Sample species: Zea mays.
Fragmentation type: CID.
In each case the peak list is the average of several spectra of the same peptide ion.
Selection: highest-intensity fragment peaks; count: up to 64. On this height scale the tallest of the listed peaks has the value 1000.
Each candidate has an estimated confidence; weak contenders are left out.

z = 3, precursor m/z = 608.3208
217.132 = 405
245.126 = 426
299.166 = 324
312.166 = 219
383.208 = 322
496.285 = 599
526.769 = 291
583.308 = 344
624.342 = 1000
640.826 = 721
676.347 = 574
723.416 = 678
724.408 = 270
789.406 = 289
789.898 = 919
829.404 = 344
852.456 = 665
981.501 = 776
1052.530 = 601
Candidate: MLNLAN[Deamidated]LAEEVQIAHR - 0.98
Molecular formula: C78H131N23O25S; Intensity explained: 94%; Bonds covered: 12 of 15; Protein: Phosphoenolpyruvate carboxylase 1 (PEP1, P04711); Position in protein: 105-120; Protein's organism: Zea mays
Fragment matches: 312.166: y2+, 383.208: y3+, 496.285: y4+, 624.342: y5+, 723.416: y6+, 852.456: y7+, 981.501: y8+, 1052.530: y9+, 526.769: y9++, 583.308: y10++, 640.826: y11++, 676.347: y12++, 789.898: y14++, 245.126: b2+, 217.132: a2+, 299.166: int. NLA, 724.408: y6+ isotope